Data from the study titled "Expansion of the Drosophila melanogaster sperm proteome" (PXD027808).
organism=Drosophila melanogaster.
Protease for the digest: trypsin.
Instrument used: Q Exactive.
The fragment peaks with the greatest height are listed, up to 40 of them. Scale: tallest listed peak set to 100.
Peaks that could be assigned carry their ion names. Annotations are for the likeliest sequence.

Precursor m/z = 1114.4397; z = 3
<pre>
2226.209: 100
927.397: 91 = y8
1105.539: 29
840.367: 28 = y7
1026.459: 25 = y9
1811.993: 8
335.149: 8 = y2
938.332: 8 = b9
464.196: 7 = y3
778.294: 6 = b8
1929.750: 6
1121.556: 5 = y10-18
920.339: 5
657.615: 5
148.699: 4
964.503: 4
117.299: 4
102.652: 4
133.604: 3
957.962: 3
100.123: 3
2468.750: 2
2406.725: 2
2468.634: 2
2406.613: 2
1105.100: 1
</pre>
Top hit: DASGSC[+57.0215]SLC[+57.0215]PC[+57.0215]DVSNTESC[+57.0215]DLVSGGYVEC[+57.0215]R
Match confidence: 60%
Could also be: another sequence or form 40%
Observed mass: 3340.297 Da